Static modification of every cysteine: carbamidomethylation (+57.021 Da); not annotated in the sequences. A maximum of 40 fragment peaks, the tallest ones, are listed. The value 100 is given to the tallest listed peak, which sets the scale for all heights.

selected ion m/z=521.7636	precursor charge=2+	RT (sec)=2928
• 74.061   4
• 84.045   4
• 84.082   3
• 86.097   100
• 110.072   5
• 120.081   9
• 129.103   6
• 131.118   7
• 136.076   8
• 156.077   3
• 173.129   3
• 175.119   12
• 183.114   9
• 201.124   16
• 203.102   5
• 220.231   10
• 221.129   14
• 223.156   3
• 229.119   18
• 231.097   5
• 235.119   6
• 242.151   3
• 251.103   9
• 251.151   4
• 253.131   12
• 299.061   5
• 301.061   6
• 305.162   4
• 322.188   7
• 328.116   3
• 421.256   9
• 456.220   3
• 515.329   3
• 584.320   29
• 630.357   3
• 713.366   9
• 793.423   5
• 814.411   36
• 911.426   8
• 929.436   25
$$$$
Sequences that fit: {"IDTEYVFR": 0.99}
Elemental formula: C48H71N11O15
Explained intensity: 72%
Bond coverage: 7 of 7
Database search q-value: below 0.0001
Protein's organism: Drosophila melanogaster
Residues the ladder does not order: none
Peaks accounted for: 175.119 y1, 322.188 y2, 421.256 y3, 584.320 y4, 713.366 y5, 814.411 y6, 929.436 y7, 229.119 b2, 305.162 y2-NH3, 911.426 y7-H2O, 456.220 y7-H2O^2, 201.124 a2, 203.102 internal TE-CO, 231.097 internal TE, 74.061 immonium T, 84.045 immonium E-H2O, 86.097 immonium L/I, 120.081 immonium F, 136.076 immonium Y

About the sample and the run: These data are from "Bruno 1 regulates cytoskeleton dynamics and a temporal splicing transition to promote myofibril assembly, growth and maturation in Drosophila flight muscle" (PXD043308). Biological source: Drosophila melanogaster. Conditions of this sample: material: flight muscle. The peptides come from proteins digested with trypsin. Fragmentation was carried out by HCD, with Q Exactive HF as the instrument.